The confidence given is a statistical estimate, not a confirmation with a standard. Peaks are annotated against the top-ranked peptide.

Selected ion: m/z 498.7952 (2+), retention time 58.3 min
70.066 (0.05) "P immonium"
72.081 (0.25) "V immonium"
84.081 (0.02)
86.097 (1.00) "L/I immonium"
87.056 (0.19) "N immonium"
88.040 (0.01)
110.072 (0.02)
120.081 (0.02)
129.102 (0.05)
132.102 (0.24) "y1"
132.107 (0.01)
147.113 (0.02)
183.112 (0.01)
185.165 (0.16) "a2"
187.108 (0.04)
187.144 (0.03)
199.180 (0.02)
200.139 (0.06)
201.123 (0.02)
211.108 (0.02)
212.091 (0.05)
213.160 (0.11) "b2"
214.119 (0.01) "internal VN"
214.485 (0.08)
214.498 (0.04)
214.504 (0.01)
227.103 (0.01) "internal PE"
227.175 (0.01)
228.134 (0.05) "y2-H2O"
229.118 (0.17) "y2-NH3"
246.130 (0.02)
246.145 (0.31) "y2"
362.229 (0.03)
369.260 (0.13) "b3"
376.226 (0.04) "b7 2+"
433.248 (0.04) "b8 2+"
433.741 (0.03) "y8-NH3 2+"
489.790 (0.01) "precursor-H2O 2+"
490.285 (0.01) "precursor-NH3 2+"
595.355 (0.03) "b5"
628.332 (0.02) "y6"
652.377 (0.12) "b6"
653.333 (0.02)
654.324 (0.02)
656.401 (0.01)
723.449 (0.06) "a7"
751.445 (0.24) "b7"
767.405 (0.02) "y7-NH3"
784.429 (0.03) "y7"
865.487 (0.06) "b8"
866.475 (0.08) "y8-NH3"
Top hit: IVRPEGVNL
Confidence: 0.99
Error: -0.5 ppm
Bonds covered: 6 of 8
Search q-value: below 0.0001
Neutral mass: 995.576 Da

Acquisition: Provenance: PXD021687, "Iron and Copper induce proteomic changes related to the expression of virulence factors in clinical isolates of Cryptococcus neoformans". Organism of origin: Cryptococcus neoformans VNI. The study asks how combined iron and copper exposure changes the cytoplasmic proteome of two clinical isolates of Cryptococcus neoformans var. grubii VNI with high and low pathogenicity. Each isolate was grown in minimal medium with or without 50 µM iron plus 500 µM copper, in four biological replicates, and the conditions were compared by label-free quantitative proteomics. Recorded for this sample: strain: clinical isolate 2807 (VNI); material: cytoplasmic protein extract of yeast cells; medium: minimal medium. Proteolysis was carried out with trypsin. MS instrument: Q Exactive HF.